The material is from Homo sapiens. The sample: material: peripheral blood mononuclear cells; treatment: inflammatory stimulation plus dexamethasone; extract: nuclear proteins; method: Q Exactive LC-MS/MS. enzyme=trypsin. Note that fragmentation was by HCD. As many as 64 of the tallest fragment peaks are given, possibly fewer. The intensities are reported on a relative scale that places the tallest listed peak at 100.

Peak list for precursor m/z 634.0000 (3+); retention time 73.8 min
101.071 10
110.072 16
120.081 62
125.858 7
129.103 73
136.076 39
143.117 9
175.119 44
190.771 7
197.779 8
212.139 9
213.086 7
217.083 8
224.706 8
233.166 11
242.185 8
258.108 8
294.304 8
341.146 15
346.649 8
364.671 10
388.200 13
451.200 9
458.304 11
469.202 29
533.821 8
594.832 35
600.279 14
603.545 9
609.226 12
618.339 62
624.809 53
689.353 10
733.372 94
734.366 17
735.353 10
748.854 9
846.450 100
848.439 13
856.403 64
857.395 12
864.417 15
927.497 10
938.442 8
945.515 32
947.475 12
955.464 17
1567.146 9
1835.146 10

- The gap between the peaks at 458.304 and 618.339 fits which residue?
  The two peaks differ by 160.035; this matches cysteine (C) with carbamidomethylation, residue mass 160.031.

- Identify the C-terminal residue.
  It is arginine (R).

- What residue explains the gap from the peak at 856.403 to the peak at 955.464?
  Observed difference: 99.061. Matching residue: valine (V). Residue mass: 99.068.

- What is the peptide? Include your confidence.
  KMQPDQQVVIN[Deamidated]C[Carbamidomethyl]AIVR
Confidence in the match: secure
Other candidates: none

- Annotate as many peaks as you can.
  175.119 [y1 +R] | 458.304 [y4 +AIV] | 618.339 [y5 +C[Carbamidomethyl]] | 733.372 [y6 +N[Deamidated]] | 846.450 [y7 +I] | 945.515 [y8 +V] | 388.200 [b3 +KMQ] | 600.279 [b5 +PD] | 364.671 [b6²⁺ +Q] | 856.403 [b7 +Q] | 955.464 [b8 +V] | 938.442 [b8-NH3] | 748.854 [b13-NH3²⁺] | 213.086 [internal-PD] | 341.146 [internal-QPD] | 469.202 [internal-QPDQ] | 101.071 [Q immonium]

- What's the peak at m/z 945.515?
  Peak at m/z 945.515, assigned y8: the last 8 residues (VINCAIVR), charge 1+.

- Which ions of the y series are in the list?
  y1, y4, y5, y6, y7 and y8.

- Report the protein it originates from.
  Vasodilator-stimulated phosphoprotein (VASP, P50552), residues 53 to 68.

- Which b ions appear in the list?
  b3, b5, b6, b7 and b8.